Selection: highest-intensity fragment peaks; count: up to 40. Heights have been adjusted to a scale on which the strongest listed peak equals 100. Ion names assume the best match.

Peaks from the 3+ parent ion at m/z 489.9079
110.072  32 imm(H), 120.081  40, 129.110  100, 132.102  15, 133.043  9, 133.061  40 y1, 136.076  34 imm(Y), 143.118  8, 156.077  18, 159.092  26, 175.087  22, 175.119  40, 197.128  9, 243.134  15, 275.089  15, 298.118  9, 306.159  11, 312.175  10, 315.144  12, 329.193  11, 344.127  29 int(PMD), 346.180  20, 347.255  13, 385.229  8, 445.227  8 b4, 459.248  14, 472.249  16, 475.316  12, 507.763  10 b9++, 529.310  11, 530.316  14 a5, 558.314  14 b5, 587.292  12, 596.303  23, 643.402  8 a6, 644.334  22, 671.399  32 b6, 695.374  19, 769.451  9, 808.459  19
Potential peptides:
1. HIGHLLPMDYSAN - 80%
Precursor neutral mass: 1466.702 Da

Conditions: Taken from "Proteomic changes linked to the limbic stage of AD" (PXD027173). In terms of species, the sample is from Homo sapiens. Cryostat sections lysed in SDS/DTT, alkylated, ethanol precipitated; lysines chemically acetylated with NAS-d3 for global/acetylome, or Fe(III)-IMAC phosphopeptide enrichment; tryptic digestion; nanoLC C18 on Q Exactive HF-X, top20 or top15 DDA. Recorded for this sample: material: brain tissue, entorhinal cortex; clinical group: Alzheimer's disease (Braak stage III-IV); extract: NAS-d3 chemical acetylation, unenriched peptides (global proteome and acetylome). Peptides were produced with trypsin as the protease. Fragmented by HCD.